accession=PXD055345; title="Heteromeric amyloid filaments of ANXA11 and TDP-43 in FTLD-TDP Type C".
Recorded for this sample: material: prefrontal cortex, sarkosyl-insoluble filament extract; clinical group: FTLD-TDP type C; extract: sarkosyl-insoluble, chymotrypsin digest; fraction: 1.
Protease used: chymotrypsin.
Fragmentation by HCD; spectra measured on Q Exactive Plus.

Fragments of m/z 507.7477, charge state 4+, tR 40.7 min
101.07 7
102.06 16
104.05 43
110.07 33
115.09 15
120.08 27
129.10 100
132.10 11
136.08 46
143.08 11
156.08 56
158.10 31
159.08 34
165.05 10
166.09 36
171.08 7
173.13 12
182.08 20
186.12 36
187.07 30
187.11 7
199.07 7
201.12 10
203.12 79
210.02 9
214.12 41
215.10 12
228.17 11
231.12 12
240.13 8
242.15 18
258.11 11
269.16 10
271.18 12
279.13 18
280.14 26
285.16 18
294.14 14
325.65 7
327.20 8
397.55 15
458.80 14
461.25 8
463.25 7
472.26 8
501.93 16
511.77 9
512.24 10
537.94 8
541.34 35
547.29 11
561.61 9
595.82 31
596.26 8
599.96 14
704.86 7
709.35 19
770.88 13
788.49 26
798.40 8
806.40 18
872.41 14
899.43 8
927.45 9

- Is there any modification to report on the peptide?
  No, nothing to report.

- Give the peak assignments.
  imm Q 101.07
imm E 102.06
imm M 104.05
imm H 110.07
y1 156.08
a2 203.12
y5+++ 214.12
b2 231.12
internal DAA 258.11
y2 269.16
y9-H2O++ 511.77
y4 512.24
y14+++ 537.94
y15+++ 561.61
y16+++ 599.96
y12-NH3++ 704.86
y13++ 770.88
y7 798.40
y14++ 806.40
y16++ 899.43
y8 927.45

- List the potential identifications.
  MVDAADQEKIEASKNELH
ID confidence: very strong

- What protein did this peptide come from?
  ADP-ribosylation factor-like protein 8A (ARL8A, Q96BM9), residues 95 to 112.